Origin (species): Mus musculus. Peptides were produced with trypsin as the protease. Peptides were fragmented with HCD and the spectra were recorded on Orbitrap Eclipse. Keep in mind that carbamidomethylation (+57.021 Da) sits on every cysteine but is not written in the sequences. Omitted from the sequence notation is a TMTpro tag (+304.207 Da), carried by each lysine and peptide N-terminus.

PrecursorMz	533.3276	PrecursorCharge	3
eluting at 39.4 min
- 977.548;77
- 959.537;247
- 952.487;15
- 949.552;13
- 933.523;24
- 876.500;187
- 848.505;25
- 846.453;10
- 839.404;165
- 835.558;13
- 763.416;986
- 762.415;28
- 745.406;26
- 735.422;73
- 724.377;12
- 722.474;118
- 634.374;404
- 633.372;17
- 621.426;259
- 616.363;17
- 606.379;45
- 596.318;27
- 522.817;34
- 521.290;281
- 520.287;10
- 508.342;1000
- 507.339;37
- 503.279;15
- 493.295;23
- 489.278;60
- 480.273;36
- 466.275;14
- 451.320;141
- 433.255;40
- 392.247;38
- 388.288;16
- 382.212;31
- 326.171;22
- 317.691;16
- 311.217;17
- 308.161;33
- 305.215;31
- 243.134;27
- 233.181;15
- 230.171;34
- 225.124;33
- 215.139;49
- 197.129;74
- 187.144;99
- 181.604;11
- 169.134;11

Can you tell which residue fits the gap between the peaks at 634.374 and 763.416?
Gap: 129.042 | Match: glutamate (E) | Residue mass: 129.043

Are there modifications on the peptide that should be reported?
Modifications to report: none.

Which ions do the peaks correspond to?
451.320 = y1 +K | 508.342 = y2 +G | 621.426 = y3 +L | 311.217 = y3^2+ | 722.474 = y4 +T | 835.558 = y5 +L | 392.247 = b1 +S | 521.290 = b2 +E | 634.374 = b3 +L | 763.416 = b4 +E | 876.500 = b5 +L | 977.548 = b6 +T | 503.279 = b2-18 | 616.363 = b3-18 | 745.406 = b4-18 | 959.537 = b6-18 | 493.295 = a2 | 606.379 = a3 | 735.422 = a4 | 848.505 = a5 | 949.552 = a6 | 187.144 = int. LT-28 | 197.129 = int. LT-18 | 215.139 = int. LT | 225.124 = int. EL-18 | 243.134 = int. EL | 305.215 = whole tag

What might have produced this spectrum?
1) SELELTLGK - confident

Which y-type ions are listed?
y1, y2, y3, y4 and y5.

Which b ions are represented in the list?
b1, b2, b3, b4, b5 and b6.

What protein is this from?
Plectin (Plec, Q9QXS1), residues 1210 to 1218.

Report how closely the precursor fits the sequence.
The error is +1.6 ppm, given a calculated m/z of 533.3267.